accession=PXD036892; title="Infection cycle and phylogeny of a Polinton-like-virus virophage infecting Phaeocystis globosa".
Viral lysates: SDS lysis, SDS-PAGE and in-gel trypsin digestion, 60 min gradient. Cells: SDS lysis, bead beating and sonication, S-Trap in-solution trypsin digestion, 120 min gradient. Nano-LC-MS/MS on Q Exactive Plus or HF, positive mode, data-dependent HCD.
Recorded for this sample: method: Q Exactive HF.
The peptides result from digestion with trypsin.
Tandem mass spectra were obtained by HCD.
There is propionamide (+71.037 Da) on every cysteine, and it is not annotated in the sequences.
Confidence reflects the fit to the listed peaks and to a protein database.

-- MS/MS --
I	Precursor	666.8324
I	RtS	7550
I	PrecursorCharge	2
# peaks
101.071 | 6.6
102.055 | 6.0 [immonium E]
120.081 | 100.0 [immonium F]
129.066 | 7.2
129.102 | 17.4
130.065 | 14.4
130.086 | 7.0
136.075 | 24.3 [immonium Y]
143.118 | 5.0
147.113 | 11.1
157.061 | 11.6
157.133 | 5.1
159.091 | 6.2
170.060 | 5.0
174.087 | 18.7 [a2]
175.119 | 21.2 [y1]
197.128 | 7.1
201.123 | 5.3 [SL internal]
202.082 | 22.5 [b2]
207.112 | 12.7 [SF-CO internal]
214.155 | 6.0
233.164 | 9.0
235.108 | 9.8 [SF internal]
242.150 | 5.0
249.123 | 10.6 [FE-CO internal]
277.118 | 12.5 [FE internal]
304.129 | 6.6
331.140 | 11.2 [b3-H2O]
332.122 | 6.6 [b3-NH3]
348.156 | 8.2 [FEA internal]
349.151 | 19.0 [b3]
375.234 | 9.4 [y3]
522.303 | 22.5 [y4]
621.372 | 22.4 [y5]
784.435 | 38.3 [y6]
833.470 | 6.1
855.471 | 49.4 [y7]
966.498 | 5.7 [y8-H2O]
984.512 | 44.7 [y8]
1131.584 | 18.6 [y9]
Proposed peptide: NSFEAYVFSLR
Conf.: high
PTMs: none | Mass error: -0.6 ppm | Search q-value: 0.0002 | Precursor neutral mass: 1331.650 Da | Order taken from the database: N1-S2, S9-L10